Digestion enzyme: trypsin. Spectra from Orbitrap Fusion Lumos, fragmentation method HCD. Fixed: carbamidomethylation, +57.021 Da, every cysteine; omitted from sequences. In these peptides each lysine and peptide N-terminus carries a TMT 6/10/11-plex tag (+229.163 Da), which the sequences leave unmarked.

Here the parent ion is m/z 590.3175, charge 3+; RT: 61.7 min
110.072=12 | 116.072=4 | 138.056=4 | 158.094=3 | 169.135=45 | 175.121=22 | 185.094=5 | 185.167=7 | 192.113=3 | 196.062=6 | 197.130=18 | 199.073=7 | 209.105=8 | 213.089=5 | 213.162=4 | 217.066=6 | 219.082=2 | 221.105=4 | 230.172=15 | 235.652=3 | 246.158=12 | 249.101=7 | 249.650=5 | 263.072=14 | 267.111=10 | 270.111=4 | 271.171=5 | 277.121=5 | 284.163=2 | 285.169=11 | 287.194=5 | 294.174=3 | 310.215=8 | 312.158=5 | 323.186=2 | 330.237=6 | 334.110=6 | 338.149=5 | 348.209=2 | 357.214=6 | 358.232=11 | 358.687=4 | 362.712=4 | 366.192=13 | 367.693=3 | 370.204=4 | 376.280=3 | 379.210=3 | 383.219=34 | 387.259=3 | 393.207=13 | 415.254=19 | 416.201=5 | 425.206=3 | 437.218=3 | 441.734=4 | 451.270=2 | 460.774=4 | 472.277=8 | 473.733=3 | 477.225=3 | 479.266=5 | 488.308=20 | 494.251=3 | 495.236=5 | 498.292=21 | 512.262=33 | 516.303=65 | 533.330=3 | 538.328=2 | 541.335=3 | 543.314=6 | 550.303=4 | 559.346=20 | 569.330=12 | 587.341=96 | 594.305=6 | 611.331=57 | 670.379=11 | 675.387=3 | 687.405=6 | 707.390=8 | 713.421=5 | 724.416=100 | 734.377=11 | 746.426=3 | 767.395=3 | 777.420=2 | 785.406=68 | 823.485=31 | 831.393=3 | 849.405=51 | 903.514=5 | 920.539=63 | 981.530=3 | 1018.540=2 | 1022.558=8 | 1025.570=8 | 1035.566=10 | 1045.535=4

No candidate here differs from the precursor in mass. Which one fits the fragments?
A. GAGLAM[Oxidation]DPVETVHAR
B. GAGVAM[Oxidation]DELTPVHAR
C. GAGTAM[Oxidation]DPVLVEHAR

C, which is GAGTAM[Oxidation]DPVLVEHAR.

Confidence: 99%
Peak identities:
- y1, 175.12
- y2, 246.16
- y3, 383.22
- y3++, 192.11
- y4, 512.26
- y5, 611.33
- y6, 724.42
- y6++, 362.71
- y7, 823.49
- y8, 920.54
- y8++, 460.77
- y9, 1035.57
- b1, 287.19
- b2, 358.23
- b3, 415.25
- b4, 516.30
- b5, 587.34
- b6, 734.38
- b7, 849.41
- b9, 1045.54
- y1-NH3, 158.09
- y3-NH3, 366.19
- y4-H2O, 494.25
- y4-NH3, 495.24
- y5-NH3, 594.31
- y6-NH3, 707.39
- y8-NH3, 903.51
- y9-NH3, 1018.54
- b4-H2O, 498.29
- b5-H2O, 569.33
- b6-CH4SO, 670.38
- b7-CH4SO, 785.41
- b7-H2O, 831.39
- b9-CH4SO, 981.53
- a2, 330.24
- a3, 387.26
- a4, 488.31
- a5, 559.35
- int(PV-CO), 169.14
- int(DP-CO), 185.09
- int(VL-CO), 185.17
- int(PV), 197.13
- int(HA), 209.11
- int(DP), 213.09
- int(VL), 213.16
- int(AM[Oxidation]), 219.08
- int(EH-H2O), 249.10
- int(M[Oxidation]D), 263.07
- int(EH), 267.11
- int(PVL), 310.22
- int(DPV), 312.16
- int(AM[Oxidation]D), 334.11
- int(EHA), 338.15
- int(VEHA), 437.22
- int(LVEH), 479.27
- int(PVLVE), 538.33
- int(PVLVEH), 675.39
- H immonium, 110.07
- intact tag, 230.17